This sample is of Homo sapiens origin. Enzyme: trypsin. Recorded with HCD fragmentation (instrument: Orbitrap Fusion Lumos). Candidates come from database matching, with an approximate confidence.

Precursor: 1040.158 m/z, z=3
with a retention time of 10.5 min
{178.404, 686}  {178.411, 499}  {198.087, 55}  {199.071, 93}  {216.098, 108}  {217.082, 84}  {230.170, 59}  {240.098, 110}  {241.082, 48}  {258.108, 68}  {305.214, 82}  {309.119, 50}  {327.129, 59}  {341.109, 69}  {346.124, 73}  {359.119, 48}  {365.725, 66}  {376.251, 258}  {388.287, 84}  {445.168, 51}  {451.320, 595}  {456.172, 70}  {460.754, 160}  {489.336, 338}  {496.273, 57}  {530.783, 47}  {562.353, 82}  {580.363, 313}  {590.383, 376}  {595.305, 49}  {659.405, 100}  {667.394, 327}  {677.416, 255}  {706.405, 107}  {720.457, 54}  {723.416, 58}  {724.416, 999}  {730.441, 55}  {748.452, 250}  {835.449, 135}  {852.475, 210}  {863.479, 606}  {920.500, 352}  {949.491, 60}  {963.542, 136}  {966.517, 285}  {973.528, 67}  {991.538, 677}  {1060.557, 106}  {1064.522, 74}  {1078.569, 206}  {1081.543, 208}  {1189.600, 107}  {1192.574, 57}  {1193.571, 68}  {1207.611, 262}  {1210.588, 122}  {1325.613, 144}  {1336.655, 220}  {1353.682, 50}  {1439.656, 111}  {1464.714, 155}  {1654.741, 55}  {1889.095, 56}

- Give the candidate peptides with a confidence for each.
  [TMTpro]-ALTSADGASEEQSQNDEDNQGSEK[TMTpro]
Estimated confidence: 0.99
Runners-up: none found

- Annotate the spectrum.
  y4 724.416
b8 991.538
b6 863.479
y1 451.320
b3 590.383
b7 920.500
b2 489.336
y3 667.394
y2 580.363
y6 966.517
b10 1207.611
b1 376.251
b4 677.416
b5 748.452
b11 1336.655
y5 852.475
y7 1081.543
b9 1078.569
b12 1464.714
y9 1325.613
a8 963.542
y5-NH3 835.449
y8 1210.588
y10 1439.656
int. EQ-H2O 240.098
int. QS 216.098
b10-H2O 1189.600
y4-H2O 706.405
b9-H2O 1060.557
b4-H2O 659.405
int. SE-H2O 199.071
int. SE 217.082
intact tag 305.214
y2-H2O 562.353
y7-NH3 1064.522
int. SEE 346.124
int. NDE-H2O 341.109
y8-NH3 1193.571
int. EQ 258.108
b8-H2O 973.528
y6-NH3 949.491
y8-H2O 1192.574
b5-H2O 730.441
int. QS-H2O 198.087
y12 1654.741
a5 720.457
int. SQND 445.168
int. NDE 359.119

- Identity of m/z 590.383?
  m/z 590.383 is identified as b3, representing the first 3 residues (ALT), charge 1+.

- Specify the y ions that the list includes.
  y1, y2, y3, y4, y5, y6, y7, y8, y9, y10 and y12.

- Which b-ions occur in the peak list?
  b1, b2, b3, b4, b5, b6, b7, b8, b9, b10, b11 and b12.

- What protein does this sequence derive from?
  Small ribosomal subunit protein mS27 (MRPS27, Q92552), residues 289 to 312.